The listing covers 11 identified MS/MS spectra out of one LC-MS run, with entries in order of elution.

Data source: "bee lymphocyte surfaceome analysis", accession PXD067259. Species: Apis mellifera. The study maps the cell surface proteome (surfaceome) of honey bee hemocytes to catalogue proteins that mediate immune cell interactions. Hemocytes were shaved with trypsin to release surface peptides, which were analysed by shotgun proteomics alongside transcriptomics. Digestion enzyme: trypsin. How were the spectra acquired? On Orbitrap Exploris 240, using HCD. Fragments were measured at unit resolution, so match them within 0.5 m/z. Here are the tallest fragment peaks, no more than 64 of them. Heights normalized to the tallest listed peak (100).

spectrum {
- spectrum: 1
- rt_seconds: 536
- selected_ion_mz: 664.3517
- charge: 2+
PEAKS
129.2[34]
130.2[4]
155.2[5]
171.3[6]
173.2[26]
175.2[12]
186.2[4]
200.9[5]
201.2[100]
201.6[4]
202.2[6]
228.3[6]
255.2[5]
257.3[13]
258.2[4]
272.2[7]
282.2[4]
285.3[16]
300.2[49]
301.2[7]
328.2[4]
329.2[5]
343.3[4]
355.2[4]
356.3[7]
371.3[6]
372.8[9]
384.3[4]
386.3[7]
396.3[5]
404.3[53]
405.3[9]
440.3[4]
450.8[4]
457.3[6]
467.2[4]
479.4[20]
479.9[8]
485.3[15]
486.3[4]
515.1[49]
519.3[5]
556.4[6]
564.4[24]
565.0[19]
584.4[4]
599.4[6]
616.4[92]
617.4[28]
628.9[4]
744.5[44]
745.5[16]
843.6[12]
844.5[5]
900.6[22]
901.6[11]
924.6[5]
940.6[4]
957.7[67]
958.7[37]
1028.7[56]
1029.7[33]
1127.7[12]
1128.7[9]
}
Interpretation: AEVAGGVKPDAASR (99%)
Formula: C55H94N18O20 | Calculated mass: 1326.6892 Da | Protein: Apolipophorins (LOC408961, A0A7M7SQ18)
Identified fragments:
201.2	b2+
616.4	y6+
957.7	y10+
1028.7	y11+
404.3	y4+
300.2	b3+
515.1	y11++
744.5	y7+
958.7	y10+ M+1
1029.7	y11+ M+1
617.4	y6+ M+1
173.2	a2+
564.4	y12++
900.6	y9+
479.4	y10++
745.5	y7+ M+1
485.3	b6+
1127.7	y12+
843.6	y8+
175.2	y1+
901.6	y9+ M+1
405.3	y4+ M+1
372.8	y7++
1128.7	y12+ M+1
386.3	y4-H2O+
272.2	a3+
371.3	b4+
556.4	a7+
457.3	a6+
599.4	y6-NH3+
519.3	y5+
844.5	y8+ M+1
924.6	b10+
940.6	y10-NH3+
343.3	a4+
486.3	b6+ M+1
282.2	b3-H2O+
584.4	b7+
467.2	b6-H2O+

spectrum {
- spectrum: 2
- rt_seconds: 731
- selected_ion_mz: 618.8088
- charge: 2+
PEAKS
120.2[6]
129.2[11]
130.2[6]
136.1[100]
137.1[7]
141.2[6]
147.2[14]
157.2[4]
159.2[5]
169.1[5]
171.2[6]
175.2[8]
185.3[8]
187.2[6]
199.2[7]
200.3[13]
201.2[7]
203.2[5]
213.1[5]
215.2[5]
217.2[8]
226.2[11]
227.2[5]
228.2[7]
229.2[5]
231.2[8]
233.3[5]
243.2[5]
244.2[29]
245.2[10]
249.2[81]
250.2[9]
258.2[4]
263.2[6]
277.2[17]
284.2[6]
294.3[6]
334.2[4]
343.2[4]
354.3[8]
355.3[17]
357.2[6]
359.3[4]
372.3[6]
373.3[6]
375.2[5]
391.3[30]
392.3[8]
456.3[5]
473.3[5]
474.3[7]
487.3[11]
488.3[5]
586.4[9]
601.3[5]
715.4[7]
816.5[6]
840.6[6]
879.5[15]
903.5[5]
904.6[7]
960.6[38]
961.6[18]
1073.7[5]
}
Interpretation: YLGSTEVDQPK (99%)
Formula: C54H85N13O20 | Calculated mass: 1235.6034 Da | Protein: PTB domain-containing engulfment adapter protein 1 (408480, A0A7M7R2H6)
Identified fragments:
249.2	a2+
960.6	y9+
244.2	y2+
961.6	y9+ M+1
277.2	b2+
355.3	y3-NH3+
147.2	y1+
487.3	y4+
226.2	y2-H2O+
129.2	y1-H2O+
586.4	y5+
354.3	y3-H2O+
715.4	y6+
372.3	y3+
816.5	y7+
903.5	y8+
488.3	y4+ M+1
334.2	b3+

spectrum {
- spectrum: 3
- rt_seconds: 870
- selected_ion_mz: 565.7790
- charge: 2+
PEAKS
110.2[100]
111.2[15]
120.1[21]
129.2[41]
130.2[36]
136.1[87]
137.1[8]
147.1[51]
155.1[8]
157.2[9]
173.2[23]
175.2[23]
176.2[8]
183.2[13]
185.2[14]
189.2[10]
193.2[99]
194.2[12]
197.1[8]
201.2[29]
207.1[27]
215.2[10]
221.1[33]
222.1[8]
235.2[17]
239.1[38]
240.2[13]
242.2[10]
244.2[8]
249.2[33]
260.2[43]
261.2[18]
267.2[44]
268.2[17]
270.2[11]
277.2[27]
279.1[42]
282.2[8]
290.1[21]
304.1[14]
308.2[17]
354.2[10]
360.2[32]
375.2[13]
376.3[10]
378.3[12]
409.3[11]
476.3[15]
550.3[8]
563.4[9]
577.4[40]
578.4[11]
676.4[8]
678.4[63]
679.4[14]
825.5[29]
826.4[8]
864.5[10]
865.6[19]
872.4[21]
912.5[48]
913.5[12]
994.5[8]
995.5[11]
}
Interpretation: HESTLGMDLK (99%)
Formula: C47H79N13O17S | Calculated mass: 1129.5438 Da | Protein: 60S ribosomal protein L29 (724631, A0A7M7GND3)
Identified fragments:
147.1	y1+
267.2	b2+
260.2	y2+
129.2	y1-H2O+
239.1	a2+
249.2	b2-H2O+
375.2	y3+
242.2	y2-H2O+
864.5	y8+
354.2	b3+
563.4	y5+
676.4	y6+
282.2	y5++
550.3	b5-H2O+

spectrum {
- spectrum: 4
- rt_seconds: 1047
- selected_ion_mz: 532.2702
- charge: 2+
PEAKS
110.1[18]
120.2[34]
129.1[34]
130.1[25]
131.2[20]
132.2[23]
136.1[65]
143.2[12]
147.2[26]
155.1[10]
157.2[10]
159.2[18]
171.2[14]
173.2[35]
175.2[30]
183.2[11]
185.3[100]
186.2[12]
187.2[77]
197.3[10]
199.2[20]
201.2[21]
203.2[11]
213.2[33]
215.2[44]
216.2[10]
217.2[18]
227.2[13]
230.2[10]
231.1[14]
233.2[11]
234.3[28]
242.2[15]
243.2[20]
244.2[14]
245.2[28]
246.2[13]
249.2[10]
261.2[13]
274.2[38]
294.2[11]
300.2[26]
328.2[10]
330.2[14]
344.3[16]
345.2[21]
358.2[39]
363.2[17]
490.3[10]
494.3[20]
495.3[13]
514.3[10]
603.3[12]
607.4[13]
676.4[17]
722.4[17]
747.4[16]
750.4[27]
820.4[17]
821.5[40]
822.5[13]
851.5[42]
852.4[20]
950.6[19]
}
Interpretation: IVDELMESK (99%)
Formula: C45H78N10O17S | Calculated mass: 1062.5267 Da | Protein: Protein sly1 homolog (410849, A0A7M7H2G3)
Identified fragments:
185.3	a2+
851.5	y7+
129.1	y1-H2O+
213.2	b2+
234.3	y2+
300.2	a3+
147.2	y1+
345.2	y3-H2O+
852.4	y7+ M+1
494.3	y4+
950.6	y8+
217.2	y2-NH3+
363.2	y3+
607.4	y5+
328.2	b3+

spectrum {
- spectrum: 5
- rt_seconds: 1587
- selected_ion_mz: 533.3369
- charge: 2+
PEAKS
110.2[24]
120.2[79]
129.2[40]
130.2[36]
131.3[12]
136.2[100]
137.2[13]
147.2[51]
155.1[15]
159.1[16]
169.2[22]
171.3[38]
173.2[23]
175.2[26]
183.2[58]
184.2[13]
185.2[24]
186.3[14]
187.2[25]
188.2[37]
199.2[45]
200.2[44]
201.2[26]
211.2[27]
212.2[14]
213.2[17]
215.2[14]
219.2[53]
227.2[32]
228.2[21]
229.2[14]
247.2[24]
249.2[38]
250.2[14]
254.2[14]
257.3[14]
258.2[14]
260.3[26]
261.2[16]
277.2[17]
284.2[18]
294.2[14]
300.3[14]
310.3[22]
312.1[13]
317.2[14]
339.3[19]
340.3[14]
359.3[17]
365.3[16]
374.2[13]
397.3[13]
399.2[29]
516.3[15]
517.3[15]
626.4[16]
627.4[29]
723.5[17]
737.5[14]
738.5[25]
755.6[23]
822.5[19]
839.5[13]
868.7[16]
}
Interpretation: TPIQGPVILK (90%)
Formula: C50H88N12O13 | Calculated mass: 1064.6594 Da | Protein: Uncharacterized protein LOC102655284 (LOC102655284, A0A7M7GZY7)
Identified fragments:
147.2	y1+
199.2	b2+
129.2	y1-H2O+
171.3	a2+
260.3	y2+
284.2	a3+
626.4	y6+
737.5	y7-NH3+
294.2	b3-H2O+
312.1	b3+

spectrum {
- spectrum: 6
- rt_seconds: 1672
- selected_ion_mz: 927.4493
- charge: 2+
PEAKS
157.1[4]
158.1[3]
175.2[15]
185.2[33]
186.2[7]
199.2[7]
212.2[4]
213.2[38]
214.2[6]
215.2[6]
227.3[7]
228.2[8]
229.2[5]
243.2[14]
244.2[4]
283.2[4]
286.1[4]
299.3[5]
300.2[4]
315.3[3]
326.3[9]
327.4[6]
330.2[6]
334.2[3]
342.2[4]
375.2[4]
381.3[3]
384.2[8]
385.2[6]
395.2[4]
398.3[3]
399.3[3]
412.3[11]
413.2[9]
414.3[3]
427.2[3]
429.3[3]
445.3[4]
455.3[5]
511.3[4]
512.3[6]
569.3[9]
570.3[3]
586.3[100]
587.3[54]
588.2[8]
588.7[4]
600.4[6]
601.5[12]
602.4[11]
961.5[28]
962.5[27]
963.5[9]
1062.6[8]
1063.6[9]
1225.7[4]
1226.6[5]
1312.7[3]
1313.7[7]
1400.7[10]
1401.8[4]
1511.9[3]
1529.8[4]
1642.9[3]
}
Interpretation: VIIESSYTPYDPNAER (99%)
Formula: C82H124N20O29 | Calculated mass: 1852.8843 Da | Protein: Tudor and KH domain-containing protein homolog (551474, A0A7M7IIE4)
Identified fragments:
586.3	y5+
213.2	b2+
185.2	a2+
961.5	y8+
175.2	y1+
601.5	a6+
569.3	y5-NH3+
326.3	b3+
1062.6	y9+
455.3	b4+
375.2	y3+
1225.7	y10+
286.1	y2-H2O+
157.1	y1-H2O+
1312.7	y11+
570.3	y5-NH3+ M+1
427.2	a4+

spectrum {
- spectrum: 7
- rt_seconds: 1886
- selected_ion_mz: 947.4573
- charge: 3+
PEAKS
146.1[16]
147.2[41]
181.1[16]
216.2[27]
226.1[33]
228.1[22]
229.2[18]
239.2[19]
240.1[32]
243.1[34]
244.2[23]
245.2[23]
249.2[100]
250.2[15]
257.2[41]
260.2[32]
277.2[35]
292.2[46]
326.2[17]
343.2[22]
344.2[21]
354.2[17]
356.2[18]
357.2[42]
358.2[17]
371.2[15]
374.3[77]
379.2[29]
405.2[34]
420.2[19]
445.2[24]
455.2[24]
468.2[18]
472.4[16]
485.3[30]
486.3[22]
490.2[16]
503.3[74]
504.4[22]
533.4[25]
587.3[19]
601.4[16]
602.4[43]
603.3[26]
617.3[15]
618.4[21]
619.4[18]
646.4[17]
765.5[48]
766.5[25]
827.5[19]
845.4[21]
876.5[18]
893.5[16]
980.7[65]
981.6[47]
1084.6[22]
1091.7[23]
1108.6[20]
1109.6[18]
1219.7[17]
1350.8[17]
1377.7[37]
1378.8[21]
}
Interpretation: LYQQLDDKDEEINQQSQYVENLK (99%)
Formula: C122H190N32O46 | Calculated mass: 2839.3512 Da | Protein: Kinesin-like protein (LOC411769, A0A7M7R836)
Identified fragments:
249.2	a2+
374.3	y3+
503.3	y4+
980.7	y8+
765.5	y6+
981.6	y8+ M+1
602.4	y5+
357.2	y3-NH3+
147.2	y1+
1377.7	b11+
277.2	b2+
405.2	b3+
260.2	y2+
485.3	y4-H2O+
533.4	b4+
766.5	y6+ M+1
1091.7	y9-NH3+ or a9+
504.4	y4+ M+1
1378.8	b11+ M+1
618.4	a5+
1108.6	y9+
876.5	b7+
1109.6	y9+ M+1
1350.8	y11+
646.4	b5+
1219.7	y10-NH3+
893.5	y7+

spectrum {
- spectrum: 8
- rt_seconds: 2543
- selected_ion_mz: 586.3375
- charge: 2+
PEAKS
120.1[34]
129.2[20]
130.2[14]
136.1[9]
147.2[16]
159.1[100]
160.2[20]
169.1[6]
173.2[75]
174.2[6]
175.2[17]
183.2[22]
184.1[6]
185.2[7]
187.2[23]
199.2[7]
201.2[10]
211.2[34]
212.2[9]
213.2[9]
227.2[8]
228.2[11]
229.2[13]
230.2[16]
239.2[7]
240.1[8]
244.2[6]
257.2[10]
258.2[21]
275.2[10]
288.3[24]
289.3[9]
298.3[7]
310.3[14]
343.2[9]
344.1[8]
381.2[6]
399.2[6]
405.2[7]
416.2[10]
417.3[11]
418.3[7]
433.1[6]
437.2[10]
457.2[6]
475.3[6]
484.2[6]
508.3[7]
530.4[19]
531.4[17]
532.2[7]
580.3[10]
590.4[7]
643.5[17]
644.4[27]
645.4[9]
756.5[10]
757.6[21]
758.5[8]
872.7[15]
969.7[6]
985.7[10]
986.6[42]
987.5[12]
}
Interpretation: SVNDLLLEIR (99%)
Formula: C51H90N14O17 | Calculated mass: 1170.6608 Da | Protein: Glucosidase 2 subunit beta (552747, A0A7M7TFY7)
Identified fragments:
159.1	a2+
288.3	y2+
187.2	b2+
530.4	y4+
643.5	y5+
175.2	y1+
417.3	y3+
756.5	y6+
416.2	b4+
985.7	y8+
969.7	a9+
399.2	b4-NH3+
169.1	b2-H2O+

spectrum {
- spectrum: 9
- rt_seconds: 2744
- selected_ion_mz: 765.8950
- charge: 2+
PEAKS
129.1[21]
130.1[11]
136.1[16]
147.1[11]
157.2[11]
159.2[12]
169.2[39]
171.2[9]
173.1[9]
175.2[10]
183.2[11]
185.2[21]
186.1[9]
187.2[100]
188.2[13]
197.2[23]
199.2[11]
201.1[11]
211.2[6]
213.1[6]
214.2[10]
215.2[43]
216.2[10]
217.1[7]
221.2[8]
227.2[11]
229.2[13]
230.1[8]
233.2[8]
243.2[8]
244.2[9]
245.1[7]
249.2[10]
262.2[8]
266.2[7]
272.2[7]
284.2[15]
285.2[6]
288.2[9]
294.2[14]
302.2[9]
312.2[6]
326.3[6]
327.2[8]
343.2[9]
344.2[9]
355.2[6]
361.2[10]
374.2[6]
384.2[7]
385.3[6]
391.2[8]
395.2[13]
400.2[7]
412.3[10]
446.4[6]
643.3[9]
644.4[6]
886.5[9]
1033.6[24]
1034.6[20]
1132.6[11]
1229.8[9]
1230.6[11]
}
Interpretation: TLSPVFNETFTFK (99%)
Formula: C73H107N15O21 | Calculated mass: 1529.7766 Da
Identified fragments:
187.2	a2+
215.2	b2+
1033.6	y8+
197.2	b2-H2O+
129.1	y1-H2O+
1034.6	y8+ M+1
284.2	b3-H2O+
294.2	y2+
395.2	y3+
147.1	y1+
1132.6	y9+
302.2	b3+
886.5	y7+
643.3	y5+
1229.8	y10+

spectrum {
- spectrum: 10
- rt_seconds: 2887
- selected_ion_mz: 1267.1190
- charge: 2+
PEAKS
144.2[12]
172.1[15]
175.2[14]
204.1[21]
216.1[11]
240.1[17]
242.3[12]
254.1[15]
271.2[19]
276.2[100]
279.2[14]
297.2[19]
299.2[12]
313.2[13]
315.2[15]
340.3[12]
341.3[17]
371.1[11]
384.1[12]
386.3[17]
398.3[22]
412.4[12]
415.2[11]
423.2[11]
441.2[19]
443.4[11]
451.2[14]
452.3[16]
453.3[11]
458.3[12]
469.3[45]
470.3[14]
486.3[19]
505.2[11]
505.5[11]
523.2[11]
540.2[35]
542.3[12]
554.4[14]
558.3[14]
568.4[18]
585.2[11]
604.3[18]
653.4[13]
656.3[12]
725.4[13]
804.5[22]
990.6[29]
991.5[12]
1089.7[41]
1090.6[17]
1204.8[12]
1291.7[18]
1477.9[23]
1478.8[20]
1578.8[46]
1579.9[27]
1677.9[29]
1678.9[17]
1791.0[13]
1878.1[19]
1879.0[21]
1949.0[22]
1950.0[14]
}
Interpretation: NGVSGAVASLVTGESDVGESLVNDTR (99%)
Formula: C103H173N31O43 | Calculated mass: 2532.2304 Da | Protein: aldehyde dehydrogenase (NAD(+)) (411140, A0A7M7R8K7)
Identified fragments:
276.2	y2+
1578.8	y15+
469.3	b6-NH3+
1089.7	y10+
990.6	y9+
1677.9	y16+
1579.9	y15+ M+1
1477.9	y14+
1949.0	y19+
804.5	y7+
398.3	b5-NH3+
1879.0	y18+ M+1
1478.8	y14+ M+1
271.2	b3+
486.3	b6+
1878.1	y18+
568.4	b7-NH3+
604.3	y5+
1291.7	y12+
1678.9	y16+ M+1
341.3	b4-NH3+
1090.6	y10+ M+1
254.1	b3-NH3+
172.1	b2+
470.3	b6-NH3+ M+1
1950.0	y19+ M+1
175.2	y1+
1791.0	y17+
725.4	b9-H2O+
340.3	b4-H2O+
458.3	a6+
991.5	y9+ M+1
144.2	a2+
656.3	b8+
585.2	b7+
505.2	y4+
415.2	b5+

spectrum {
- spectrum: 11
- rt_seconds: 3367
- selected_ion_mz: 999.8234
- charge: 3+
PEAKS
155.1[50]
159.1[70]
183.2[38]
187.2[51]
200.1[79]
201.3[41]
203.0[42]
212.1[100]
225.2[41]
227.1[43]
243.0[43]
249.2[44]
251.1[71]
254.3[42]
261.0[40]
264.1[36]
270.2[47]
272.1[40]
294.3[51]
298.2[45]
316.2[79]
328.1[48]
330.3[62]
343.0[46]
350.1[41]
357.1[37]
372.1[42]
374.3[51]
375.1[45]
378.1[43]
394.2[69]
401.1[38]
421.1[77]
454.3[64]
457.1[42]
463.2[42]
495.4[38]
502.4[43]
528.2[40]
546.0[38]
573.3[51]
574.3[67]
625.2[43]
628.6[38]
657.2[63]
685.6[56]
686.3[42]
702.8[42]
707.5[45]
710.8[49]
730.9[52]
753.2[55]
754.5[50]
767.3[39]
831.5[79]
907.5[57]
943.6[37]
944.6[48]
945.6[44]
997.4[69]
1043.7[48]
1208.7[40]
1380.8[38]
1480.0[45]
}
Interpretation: FPAIYEIYPNYFFDSSVIEEAQNLK (90%)
Formula: C143H201N29O42 | Calculated mass: 2996.4484 Da | Protein: Hexamerin 70c (Hex70c, A0A8U1C2Y4)
Identified fragments:
316.2	b3+
831.5	y7+
574.3	b5-H2O+
573.3	y5+
374.3	y3+
1043.7	y9+
944.6	y8+
298.2	b3-H2O+
227.1	b2-H2O+
502.4	y4+
1208.7	b10+